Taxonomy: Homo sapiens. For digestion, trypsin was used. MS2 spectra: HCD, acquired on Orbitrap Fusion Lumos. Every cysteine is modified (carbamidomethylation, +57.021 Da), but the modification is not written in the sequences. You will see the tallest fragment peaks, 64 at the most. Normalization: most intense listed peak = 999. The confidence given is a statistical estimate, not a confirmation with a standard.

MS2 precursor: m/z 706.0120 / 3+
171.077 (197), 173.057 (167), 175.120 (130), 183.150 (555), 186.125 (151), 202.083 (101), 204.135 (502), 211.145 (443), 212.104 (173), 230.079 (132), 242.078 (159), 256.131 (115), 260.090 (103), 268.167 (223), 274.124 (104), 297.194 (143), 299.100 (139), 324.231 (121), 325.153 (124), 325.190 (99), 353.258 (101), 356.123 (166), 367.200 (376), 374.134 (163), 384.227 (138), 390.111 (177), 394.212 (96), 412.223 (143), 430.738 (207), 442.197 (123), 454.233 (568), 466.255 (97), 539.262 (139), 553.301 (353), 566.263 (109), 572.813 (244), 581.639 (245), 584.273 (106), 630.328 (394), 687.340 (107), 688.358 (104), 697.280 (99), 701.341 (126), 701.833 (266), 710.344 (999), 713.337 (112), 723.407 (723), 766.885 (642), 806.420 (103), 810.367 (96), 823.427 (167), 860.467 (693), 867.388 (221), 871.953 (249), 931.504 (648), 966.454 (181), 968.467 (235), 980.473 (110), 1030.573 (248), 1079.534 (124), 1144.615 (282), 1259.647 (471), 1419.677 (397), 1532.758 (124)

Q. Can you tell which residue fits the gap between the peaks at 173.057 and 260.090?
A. The distance between the peaks is 87.033, which fits the residue mass of serine (S), 87.032.

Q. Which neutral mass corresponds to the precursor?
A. Take the m/z, subtract 1.00728, multiply what remains by 3, and you get 2115.014 Da.

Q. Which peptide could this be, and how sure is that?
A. GDSGGPLLCN(deam)NVAHGIVSYGK
Conf.: 98%
Not ruled out: none

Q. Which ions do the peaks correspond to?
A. y2 204.135; y3 367.200; y4 454.233; y5 553.301; y7 723.407; y8 860.467; y8(2+) 430.738; y9 931.504; y9(2+) 466.255; y10 1030.573; y11 1144.615; y11(2+) 572.813; y12 1259.647; y12(2+) 630.328; y13 1419.677; y13(2+) 710.344; y14 1532.758; y14(2+) 766.885; y15(2+) 823.427; y16(2+) 871.953; b2 173.057; b3 260.090; b5 374.134; b7 584.273; y2-H2O 186.125; y13-H2O(2+) 701.341; y13-NH3(2+) 701.833; b3-H2O 242.078; b4-H2O 299.100; b5-H2O 356.123; b7-H2O 566.263; internal-PL-CO 183.150; internal-SGG 202.083; internal-PL 211.145; internal-GGP 212.104; internal-N(deam)N 230.079; internal-GPL 268.167; internal-LC 274.124; internal-PLL 324.231; internal-GGPL 325.190; internal-CN(deam)N 390.111; internal-PLLCN(deam)N 713.337